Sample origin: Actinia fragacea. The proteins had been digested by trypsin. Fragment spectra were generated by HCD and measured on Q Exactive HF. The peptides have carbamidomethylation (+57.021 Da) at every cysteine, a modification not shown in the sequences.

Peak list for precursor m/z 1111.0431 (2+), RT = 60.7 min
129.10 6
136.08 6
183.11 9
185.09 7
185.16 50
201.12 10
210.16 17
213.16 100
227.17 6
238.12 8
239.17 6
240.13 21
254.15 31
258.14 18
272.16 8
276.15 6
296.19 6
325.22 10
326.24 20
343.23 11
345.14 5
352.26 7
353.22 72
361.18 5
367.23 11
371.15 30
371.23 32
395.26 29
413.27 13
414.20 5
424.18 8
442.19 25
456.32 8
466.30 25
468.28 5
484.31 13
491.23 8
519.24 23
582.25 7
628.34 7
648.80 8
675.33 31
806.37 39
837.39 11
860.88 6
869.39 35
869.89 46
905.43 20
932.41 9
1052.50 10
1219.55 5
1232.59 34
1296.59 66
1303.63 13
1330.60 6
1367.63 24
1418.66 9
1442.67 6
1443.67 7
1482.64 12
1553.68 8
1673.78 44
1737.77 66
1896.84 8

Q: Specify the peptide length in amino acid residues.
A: Length: 21 residues.

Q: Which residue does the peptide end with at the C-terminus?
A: Residue: lysine (K).

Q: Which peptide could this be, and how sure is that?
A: VIISAPSADAPM[Oxidation]FVMGVNEEK
Match confidence: secure
Runners-up: n/a

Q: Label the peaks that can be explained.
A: [(129.10, "y1-H2O"), (183.11, "int IS-H2O"), (185.09, "int PS"), (185.16, "a2"), (201.12, "int IS"), (213.16, "b2"), (227.17, "int II"), (254.15, "int ISA-H2O"), (258.14, "y2-H2O"), (272.16, "int ISA"), (276.15, "y2"), (326.24, "b3"), (345.14, "int SADA"), (371.15, "int PSAD"), (395.26, "b4-H2O"), (413.27, "b4"), (442.19, "int PSADA"), (456.32, "a5"), (466.30, "b5-H2O"), (484.31, "b5"), (491.23, "int PM[Oxidation]FV"), (519.24, "y4"), (648.80, "y11++"), (675.33, "y6"), (806.37, "y7"), (837.39, "y16-CH4SO++"), (860.88, "y16-NH3++"), (869.39, "y16++"), (869.89, "y16++ M+1"), (905.43, "y8"), (1052.50, "y9"), (1232.59, "y11-CH4SO"), (1296.59, "y11"), (1303.63, "y12-CH4SO"), (1367.63, "y12"), (1418.66, "y13-CH4SO"), (1482.64, "y13"), (1553.68, "y14"), (1673.78, "y16-CH4SO"), (1737.77, "y16")]